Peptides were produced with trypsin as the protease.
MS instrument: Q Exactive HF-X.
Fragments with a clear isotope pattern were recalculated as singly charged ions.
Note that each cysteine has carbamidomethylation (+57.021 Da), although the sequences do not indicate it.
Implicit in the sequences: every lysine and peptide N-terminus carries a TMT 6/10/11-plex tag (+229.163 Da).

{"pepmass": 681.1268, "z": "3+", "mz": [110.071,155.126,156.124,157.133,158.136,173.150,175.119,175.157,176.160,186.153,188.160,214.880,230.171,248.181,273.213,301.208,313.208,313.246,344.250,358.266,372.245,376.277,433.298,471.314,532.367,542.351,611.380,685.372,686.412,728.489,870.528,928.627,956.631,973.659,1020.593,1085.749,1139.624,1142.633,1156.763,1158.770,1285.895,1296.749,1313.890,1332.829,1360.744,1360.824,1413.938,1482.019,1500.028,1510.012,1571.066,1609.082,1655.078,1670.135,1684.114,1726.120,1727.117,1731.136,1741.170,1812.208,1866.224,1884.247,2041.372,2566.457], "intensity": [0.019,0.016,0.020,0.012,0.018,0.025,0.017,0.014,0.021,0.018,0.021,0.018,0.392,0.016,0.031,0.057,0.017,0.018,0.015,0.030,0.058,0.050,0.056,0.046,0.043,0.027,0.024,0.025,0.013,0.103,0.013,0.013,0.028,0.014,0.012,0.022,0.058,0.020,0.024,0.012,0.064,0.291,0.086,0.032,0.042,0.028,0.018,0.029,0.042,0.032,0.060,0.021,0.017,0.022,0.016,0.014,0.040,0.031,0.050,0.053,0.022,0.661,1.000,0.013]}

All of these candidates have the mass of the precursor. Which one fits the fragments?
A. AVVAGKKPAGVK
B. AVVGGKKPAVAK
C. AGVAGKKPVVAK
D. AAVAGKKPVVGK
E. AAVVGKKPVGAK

Choice D (AAVAGKKPVVGK).

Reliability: confident, 99%
Assignments:
* 230.171 = whole tag
* 273.213 = a1
* 301.208 = b1
* 344.250 = a2
* 358.266 = y1-H2O
* 372.245 = b2
* 376.277 = y1
* 433.298 = y2
* 471.314 = b3
* 532.367 = y3
* 542.351 = b4
* 728.489 = y5
* 956.631 = b6
* 1085.749 = y6
* 1285.895 = a7
* 1313.890 = b7
* 1482.019 = a9
* 1500.028 = y8
* 1510.012 = b9
* 1571.066 = y9
* 1609.082 = b10
* 1670.135 = y10
* 1741.170 = y11
* 2041.372 = prec